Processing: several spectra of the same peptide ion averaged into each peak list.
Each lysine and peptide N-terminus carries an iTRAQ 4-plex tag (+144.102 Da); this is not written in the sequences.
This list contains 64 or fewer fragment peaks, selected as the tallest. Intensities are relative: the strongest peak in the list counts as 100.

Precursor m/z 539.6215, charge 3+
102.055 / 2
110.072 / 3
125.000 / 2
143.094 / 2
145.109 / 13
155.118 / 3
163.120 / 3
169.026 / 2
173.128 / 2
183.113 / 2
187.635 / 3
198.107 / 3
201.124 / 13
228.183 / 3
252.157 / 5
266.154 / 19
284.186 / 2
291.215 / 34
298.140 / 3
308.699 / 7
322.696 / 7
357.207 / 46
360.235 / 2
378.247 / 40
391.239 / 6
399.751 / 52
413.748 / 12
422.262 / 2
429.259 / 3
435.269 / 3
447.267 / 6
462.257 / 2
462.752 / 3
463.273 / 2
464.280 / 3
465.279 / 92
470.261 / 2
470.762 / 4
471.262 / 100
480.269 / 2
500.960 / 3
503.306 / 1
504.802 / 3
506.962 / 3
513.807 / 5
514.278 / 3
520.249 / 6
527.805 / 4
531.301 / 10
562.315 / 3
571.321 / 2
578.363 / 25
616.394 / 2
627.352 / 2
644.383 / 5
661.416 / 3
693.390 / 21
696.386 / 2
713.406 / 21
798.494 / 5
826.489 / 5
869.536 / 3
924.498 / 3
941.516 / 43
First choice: RTEIS(ph)IDISSK - 99%
Chemical formula: C60[13C]6H118N17[15N]2O25P | Share of listed intensity explained: 78% | Source protein: Septin-9 (Septin9, Q80UG5) | Order not fixed by the main ion series: R1-E3, S5-I6
Fragment annotation:
mz,ion
291.215,y1
378.247,y2
465.279,y3
578.363,y4
693.390,y5
531.301,b3
266.154,b3++
644.383,b4
322.696,b4++
520.249,b7++
360.235,y2-H2O
447.267,y3-H2O
514.278,b3-NH3
627.352,b4-NH3
713.406,b5-H3PO4
357.207,b5-H3PO4++
826.489,b6-H3PO4
413.748,b6-H3PO4++
941.516,b7-H3PO4
471.262,b7-H3PO4++
527.805,b8-H3PO4++
571.321,b9-H3PO4++
503.306,a3
616.394,a4
506.962,prec-H3PO4+++
173.128,internal-IS-CO
183.113,internal-IS-H2O
201.124,internal-IS
102.055,Imm-E
145.109,tag ion

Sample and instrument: Sample source (organism): Mus musculus. Fragmentation was done with HCD.